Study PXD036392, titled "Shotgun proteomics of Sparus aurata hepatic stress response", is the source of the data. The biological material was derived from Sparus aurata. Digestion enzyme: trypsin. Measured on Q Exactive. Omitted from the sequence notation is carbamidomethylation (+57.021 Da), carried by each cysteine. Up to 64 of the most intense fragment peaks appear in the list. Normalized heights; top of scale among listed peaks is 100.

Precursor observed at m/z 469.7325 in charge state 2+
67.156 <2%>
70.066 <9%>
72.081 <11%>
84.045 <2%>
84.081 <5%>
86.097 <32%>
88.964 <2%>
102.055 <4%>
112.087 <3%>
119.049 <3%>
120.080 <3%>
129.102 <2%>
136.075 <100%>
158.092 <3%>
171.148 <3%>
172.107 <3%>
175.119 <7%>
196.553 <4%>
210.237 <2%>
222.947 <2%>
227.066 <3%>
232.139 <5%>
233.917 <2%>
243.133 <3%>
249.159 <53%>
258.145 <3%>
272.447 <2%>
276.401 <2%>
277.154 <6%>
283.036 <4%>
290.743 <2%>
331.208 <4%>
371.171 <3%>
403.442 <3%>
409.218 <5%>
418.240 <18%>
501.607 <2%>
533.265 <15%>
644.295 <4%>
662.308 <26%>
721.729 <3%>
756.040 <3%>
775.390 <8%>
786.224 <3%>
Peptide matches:
* YLEDSVGR | 99%
Modifications: none
Theoretical neutral mass: 937.4505 Da
Share of listed intensity explained: 79%
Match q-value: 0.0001
Protein: pancreatic elastase (CELA1, A0A671UDT7)
Measured neutral mass: 937.450 Da
Stretches of unproven order: none
Ions assigned: immonium V at 72.081 | immonium E-H2O at 84.045 | immonium L/I at 86.097 | immonium E at 102.055 | immonium R-NH3 at 112.087 | immonium Y at 136.075 | y1-NH3 at 158.092 | y1 at 175.119 | y2 at 232.139 | LE internal at 243.133 | a2 at 249.159 | b2 at 277.154 | y3 at 331.208 | y4 at 418.240 | y5 at 533.265 | y6-H2O at 644.295 | y6 at 662.308 | y7 at 775.390